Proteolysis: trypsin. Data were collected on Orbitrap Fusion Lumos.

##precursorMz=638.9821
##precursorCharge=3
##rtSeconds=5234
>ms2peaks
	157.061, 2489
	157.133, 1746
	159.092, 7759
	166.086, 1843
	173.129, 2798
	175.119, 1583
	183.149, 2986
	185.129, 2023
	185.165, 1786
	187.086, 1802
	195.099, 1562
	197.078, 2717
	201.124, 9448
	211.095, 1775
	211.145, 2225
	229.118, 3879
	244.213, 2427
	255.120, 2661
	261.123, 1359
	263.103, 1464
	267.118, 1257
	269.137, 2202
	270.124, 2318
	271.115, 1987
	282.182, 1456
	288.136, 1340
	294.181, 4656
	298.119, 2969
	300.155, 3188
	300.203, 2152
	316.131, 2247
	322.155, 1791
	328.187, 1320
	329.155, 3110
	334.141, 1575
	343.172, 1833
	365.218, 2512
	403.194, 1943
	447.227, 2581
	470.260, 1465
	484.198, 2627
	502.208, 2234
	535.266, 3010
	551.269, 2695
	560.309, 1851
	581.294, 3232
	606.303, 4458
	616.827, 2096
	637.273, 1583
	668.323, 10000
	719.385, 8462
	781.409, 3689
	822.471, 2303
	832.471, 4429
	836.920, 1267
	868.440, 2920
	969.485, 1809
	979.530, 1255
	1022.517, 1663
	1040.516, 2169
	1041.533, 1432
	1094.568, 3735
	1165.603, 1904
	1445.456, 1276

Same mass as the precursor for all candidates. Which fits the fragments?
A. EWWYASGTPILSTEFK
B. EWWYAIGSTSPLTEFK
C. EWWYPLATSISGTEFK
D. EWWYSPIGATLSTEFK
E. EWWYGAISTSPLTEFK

C
The number of matched b and y ions is 3 for A, 3 for B, 9 for C, 3 for D and 3 for E.

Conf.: high, 99%
Fragment annotation: 294.181 y2+ | 581.294 y5+ | 668.323 y6+ | 781.409 y7+ | 868.440 y8+ | 969.485 y9+ | 1040.516 y10+ | 316.131 b2+ | 502.208 b3+ | 1022.517 y10-H2O+ | 616.827 y12-H2O++ | 298.119 b2-H2O+ | 484.198 b3-H2O+ | 288.136 a2+ | 282.182 int PLA | 470.260 int PLATS | 159.092 immonium W